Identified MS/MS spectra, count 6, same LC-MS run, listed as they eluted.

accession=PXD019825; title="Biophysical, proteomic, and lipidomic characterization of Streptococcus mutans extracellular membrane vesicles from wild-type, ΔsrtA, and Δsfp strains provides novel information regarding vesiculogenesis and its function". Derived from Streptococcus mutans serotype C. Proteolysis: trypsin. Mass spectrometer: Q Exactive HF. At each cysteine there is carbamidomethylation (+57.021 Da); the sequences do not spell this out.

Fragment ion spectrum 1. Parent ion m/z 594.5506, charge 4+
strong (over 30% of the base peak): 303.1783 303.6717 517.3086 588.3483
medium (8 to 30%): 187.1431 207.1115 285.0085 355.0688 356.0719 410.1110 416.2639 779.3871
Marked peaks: 207.1115 (a2) | 303.1783 (y3) | 416.2639 (y4) | 517.3086 (y5) | 588.3483 (y6) | 779.3871 (b13++)
Best match: YADKTKEELHDINETATIAGR
Conf.: 0.90
Alternatives: none
Bond coverage: 5 of 20; Species: Streptococcus mutans; Stretches of unproven order: Y1-N13, E14-T15, A19-R21

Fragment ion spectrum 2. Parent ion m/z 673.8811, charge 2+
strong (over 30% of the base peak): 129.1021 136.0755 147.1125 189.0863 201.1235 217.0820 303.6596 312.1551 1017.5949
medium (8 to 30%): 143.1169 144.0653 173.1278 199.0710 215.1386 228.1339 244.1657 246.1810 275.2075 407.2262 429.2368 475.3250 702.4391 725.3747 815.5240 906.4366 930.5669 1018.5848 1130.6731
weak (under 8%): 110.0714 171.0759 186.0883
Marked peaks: 129.1021 (y1-H2O) | 147.1125 (y1) | 173.1278 (int. LS-CO) | 189.0863 (a2) | 199.0710 (b2-H2O) | 201.1235 (int. LS) | 215.1386 (int. TL) | 217.0820 (b2) | 228.1339 (int. IN) | 275.2075 (y2) | 312.1551 (b3-H2O) | 429.2368 (int. LSDI) | 475.3250 (y4) | 702.4391 (y6) | 815.5240 (y7) | 930.5669 (y8) | 1017.5949 (y9) | 1130.6731 (y10)
Best match: DTLSDINLSIKK
Conf.: 0.99
Alternatives: none
Bond coverage: 8 of 11; Species: Streptococcus mutans; Stretches of unproven order: D1-T2, N7-L8, S9-I10

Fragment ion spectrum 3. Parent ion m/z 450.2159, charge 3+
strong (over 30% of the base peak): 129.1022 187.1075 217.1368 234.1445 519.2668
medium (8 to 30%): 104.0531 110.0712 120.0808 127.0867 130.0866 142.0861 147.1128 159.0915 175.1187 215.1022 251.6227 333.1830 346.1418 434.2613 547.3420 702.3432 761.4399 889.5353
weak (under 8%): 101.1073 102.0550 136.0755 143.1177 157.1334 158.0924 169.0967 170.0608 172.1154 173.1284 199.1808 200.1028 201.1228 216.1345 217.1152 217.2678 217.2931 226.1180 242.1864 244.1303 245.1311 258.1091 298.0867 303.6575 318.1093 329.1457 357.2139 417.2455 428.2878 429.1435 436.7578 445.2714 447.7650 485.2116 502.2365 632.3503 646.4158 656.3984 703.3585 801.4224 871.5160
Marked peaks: 102.0550 (immonium E) | 104.0531 (immonium M) | 158.0924 (y1-NH3) | 159.0915 (immonium W) | 175.1187 (y1) | 200.1028 (b2) | 251.6227 (y4-NH3++) | 329.1457 (b3) | 502.2365 (y4-NH3) | 519.2668 (y4) | 632.3503 (y5)
Best match: AQEMDAAIWGTR
Conf.: 0.99
Alternatives: none
Bond coverage: 5 of 11; Species: Streptococcus mutans; Stretches of unproven order: A1-Q2, M4-A7, W9-T11
Likely co-fragmented peptide: DVMIKDVITVSK/3 at m/z 449.92, with 147.1128 (y1) | 215.1022 (b2) | 234.1445 (y2) | 346.1418 (b3) | 434.2613 (y4) | 547.3420 (y5) | 646.4158 (y6) | 702.3432 (b6) | 761.4399 (y7) | 889.5353 (y8)

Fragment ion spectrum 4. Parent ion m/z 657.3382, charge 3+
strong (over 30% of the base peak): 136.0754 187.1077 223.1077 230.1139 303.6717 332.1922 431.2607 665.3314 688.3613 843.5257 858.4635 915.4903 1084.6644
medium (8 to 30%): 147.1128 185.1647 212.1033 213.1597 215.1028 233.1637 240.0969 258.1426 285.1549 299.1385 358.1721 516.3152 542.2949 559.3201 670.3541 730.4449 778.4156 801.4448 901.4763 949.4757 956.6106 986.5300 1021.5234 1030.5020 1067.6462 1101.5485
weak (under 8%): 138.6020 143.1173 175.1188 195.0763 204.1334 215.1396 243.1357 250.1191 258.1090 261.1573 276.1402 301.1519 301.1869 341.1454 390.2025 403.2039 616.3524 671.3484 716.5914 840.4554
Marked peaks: 136.0754 (immonium Y) | 147.1128 (y1) | 215.1396 (int. EL-CO) | 230.1139 (int. EQ-CO) | 233.1637 (int. LF-CO) | 240.0969 (int. EQ-H2O) | 243.1357 (int. EL) | 258.1090 (int. EQ) | 258.1426 (y2-NH3) | 261.1573 (int. LF) | 276.1402 (b2) | 285.1549 (int. IGN) | 332.1922 (y3) | 390.2025 (int. ELF) | 431.2607 (y4) | 542.2949 (y5-NH3) | 559.3201 (y5) | 665.3314 (b5) | 670.3541 (y6-H2O) | 688.3613 (y6) | 778.4156 (b6) | 801.4448 (y7) | 840.4554 (y8-H2O) | 858.4635 (y8) | 949.4757 (b8) | 1021.5234 (y9)
Best match: M[Oxidation]KELFIGNYGLEQVGQK
Conf.: 0.99
Alternatives: none
Bond coverage: 11 of 16; Species: Streptococcus mutans; Stretches of unproven order: M1-K2, E3-F5, G7-N8, G15-Q16

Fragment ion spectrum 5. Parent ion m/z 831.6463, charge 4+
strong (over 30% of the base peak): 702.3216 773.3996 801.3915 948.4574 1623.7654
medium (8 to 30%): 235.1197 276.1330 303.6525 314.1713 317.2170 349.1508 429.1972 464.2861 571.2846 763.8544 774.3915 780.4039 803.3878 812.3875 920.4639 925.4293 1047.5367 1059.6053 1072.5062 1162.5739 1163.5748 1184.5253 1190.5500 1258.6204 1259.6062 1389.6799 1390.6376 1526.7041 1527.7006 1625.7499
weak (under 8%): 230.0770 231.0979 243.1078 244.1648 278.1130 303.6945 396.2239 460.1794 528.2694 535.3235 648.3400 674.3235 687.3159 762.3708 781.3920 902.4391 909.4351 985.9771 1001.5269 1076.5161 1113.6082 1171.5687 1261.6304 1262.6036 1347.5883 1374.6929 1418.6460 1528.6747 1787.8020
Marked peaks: 235.1197 (int. PH) | 243.1078 (int. QN) | 276.1330 (int. FQ) | 278.1130 (int. NY) | 317.2170 (y3) | 349.1508 (int. NYA) | 464.2861 (y4) | 535.3235 (y5) | 571.2846 (b5) | 674.3235 (a6) | 702.3216 (b6) | 763.8544 (y13++) | 773.3996 (a7) | 780.4039 (y7) | 801.3915 (b7) | 803.3878 (y14-H2O++) | 812.3875 (y14++) | 909.4351 (y8) | 920.4639 (a8) | 948.4574 (b8) | 985.9771 (y17++) | 1072.5062 (y9) | 1076.5161 (b9) | 1171.5687 (y10) | 1190.5500 (b10) | 1258.6204 (y11) | 1526.7041 (y13) | 1527.7006 (y13 iso1) | 1623.7654 (y14)
Best match: DRDIAMVFQNYALYPHMSVYENMAFGLK
Conf.: 0.99
Alternatives: none
Bond coverage: 17 of 27; Species: Streptococcus mutans; Stretches of unproven order: D1-A5, A12-Y14, H16-M17, N22-M23, G26-K28
Likely co-fragmented peptide: DVVDVFEATTAYMQYNQTGTNK/3 at m/z 832.38, with 314.1713 (b3) | 429.1972 (b4) | 762.3708 (y7) | 925.4293 (y8) | 1184.5253 (y10) | 1347.5883 (y11)

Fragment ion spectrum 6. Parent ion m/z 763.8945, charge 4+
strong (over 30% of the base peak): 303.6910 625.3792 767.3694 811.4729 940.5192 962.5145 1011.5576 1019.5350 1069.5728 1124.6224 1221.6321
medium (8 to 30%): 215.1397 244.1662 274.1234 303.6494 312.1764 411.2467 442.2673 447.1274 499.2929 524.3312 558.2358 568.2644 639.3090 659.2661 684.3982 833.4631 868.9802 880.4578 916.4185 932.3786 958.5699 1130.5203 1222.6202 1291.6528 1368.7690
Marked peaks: 215.1397 (int. TL) | 274.1234 (int. IC) | 312.1764 (y2) | 411.2467 (y3) | 442.2673 (int. KIAE) | 524.3312 (y4) | 625.3792 (y5) | 684.3982 (y12++) | 811.4729 (y7) | 833.4631 (y15++) | 868.9802 (y16++) | 916.4185 (b10) | 940.5192 (y8) | 1011.5576 (y9) | 1019.5350 (y18++) | 1124.6224 (y10) | 1130.5203 (b12)
Best match: VVICGGGDSAVDWANALDKIAESVTLVHR
Conf.: 0.99
Alternatives: none
Bond coverage: 14 of 28; Species: Streptococcus mutans; Stretches of unproven order: V1-A10, N15-L17, D18-K19, S23-V24, H28-R29